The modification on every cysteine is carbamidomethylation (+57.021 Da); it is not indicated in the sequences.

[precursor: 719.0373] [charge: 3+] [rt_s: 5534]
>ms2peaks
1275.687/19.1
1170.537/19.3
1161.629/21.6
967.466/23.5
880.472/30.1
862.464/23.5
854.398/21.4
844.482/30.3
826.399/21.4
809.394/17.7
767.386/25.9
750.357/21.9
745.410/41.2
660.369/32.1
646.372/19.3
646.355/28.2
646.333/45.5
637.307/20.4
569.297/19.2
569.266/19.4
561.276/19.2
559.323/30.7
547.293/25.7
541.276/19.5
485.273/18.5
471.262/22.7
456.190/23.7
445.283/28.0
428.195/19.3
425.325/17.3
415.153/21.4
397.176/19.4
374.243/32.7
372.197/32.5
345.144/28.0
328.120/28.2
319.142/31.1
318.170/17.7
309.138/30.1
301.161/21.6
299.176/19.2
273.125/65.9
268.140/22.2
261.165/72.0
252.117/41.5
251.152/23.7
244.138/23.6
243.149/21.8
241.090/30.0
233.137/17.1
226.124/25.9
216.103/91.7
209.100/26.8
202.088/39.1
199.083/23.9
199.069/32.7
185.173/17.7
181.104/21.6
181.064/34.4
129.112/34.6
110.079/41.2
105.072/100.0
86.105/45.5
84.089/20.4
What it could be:
  SQESPTLHNGFIVVSNAINK: very strong, 99%
Mods: none; Elemental formula: C94H151N27O31; Monoisotopic mass: 2154.1069 Da; Backbone bonds with an ion: 12 of 19; Species: Helicobacter pylori; Measured neutral mass: 2154.090 Da; Residues the ladder does not order: S1-Q2, P5-H8, G10-I12, N19-K20
Identified fragments:
* 199.069 = b2-NH3
* 216.103 = b2
* 243.149 = y2-H2O
* 244.138 = y2-NH3
* 261.165 = y2
* 273.125 = SNA internal
* 299.176 = NAI internal
* 319.142 = NGF internal
* 328.120 = b3-NH3
* 345.144 = b3
* 374.243 = y3
* 415.153 = b4-NH3
* 445.283 = y4
* 559.323 = y5
* 646.355 = y6
* 745.410 = y7
* 844.482 = y8
* 862.464 = y16(2+)
* 1161.629 = y11
* 1275.687 = y12

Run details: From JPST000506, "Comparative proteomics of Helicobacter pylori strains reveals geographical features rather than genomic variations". Experimental condition: organism: Helicobacter pylori. Digestion protease: trypsin.